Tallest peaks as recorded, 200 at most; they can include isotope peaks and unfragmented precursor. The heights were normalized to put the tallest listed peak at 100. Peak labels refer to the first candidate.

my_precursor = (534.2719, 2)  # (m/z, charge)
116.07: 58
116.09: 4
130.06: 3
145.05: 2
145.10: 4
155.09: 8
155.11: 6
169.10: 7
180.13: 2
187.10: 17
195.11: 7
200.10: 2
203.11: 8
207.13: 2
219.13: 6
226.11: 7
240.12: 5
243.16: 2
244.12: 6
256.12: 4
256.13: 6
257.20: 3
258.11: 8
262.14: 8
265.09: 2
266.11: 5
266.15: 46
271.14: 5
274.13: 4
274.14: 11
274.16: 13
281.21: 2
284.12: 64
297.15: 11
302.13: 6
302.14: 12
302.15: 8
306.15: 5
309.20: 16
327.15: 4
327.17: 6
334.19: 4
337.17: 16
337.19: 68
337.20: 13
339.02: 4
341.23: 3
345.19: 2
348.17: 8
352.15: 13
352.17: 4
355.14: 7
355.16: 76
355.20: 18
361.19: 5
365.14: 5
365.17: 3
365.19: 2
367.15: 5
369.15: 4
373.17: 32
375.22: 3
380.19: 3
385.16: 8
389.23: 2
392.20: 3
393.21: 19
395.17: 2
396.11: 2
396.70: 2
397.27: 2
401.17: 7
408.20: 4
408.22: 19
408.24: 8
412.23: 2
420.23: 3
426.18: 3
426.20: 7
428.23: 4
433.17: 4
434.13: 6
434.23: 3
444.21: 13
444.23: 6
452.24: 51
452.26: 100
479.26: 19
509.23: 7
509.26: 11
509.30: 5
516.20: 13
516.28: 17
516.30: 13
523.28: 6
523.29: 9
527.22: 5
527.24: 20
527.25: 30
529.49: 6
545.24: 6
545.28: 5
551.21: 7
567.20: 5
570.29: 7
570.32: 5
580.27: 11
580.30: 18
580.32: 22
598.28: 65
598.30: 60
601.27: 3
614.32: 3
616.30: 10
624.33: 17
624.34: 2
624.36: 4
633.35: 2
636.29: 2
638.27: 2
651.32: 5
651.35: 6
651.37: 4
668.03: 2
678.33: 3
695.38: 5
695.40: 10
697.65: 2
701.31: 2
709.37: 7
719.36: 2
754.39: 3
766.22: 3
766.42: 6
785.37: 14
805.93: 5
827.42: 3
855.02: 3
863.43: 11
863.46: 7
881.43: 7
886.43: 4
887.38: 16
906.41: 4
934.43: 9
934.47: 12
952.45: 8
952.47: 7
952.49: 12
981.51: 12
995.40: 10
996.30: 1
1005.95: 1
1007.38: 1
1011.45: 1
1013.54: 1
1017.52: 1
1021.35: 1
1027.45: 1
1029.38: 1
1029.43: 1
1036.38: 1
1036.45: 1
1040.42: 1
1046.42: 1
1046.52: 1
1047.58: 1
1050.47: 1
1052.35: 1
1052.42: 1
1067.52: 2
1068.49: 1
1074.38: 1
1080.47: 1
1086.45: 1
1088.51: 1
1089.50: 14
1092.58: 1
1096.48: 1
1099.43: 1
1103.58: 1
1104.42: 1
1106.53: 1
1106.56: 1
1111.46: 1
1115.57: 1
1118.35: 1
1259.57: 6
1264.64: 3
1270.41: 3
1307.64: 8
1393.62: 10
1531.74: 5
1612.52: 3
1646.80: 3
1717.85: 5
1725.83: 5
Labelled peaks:
* 116.07 = y1
* 187.10 = y2
* 266.15 = internal APP
* 274.14 = a3
* 284.12 = b3-H2O
* 302.14 = b3
* 337.19 = y4-H2O
* 355.16 = b4-H2O
* 355.20 = y4
* 373.17 = b4
* 426.20 = b5-H2O
* 444.21 = b5
* 452.26 = y5
* 523.29 = y6
* 527.25 = b6-H2O
* 545.24 = b6
* 598.28 = b7-H2O
* 616.30 = b7
* 624.33 = y7
* 695.38 = y8
* 766.42 = y9
* 863.43 = b10-H2O
* 881.43 = b10
* 934.47 = b11-H2O
* 952.47 = b11
Ranking:
* [Acetyl]-SATAATAPPAAP | near certain, 99%
Molecular formula: C46H74N12O17
Calculated monoisotopic mass: 1066.5295 Da
Intensity explained: 41%
Cleavages seen: 8 of 11
Organism: Homo sapiens
Precursor neutral mass: 1066.529 Da
Order taken from the database: S1-T3, P9-A10

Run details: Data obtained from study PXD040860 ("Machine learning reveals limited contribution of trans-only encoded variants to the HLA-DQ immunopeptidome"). The sample originates from Homo sapiens. Sample details: run type: fraction series; strain: IHW09052; material: HLA-homozygous B lymphoblastoid cells; medium: RPMI with 15% fetal bovine serum and sodium pyruvate; extract: HLA-DQ-bound peptides (SPVL3 antibody affinity eluate); fraction: RP-HPLC fraction 17. Was there a digestion step? No, the peptides were measured without protease treatment. Analysis was carried out on TripleTOF 5600.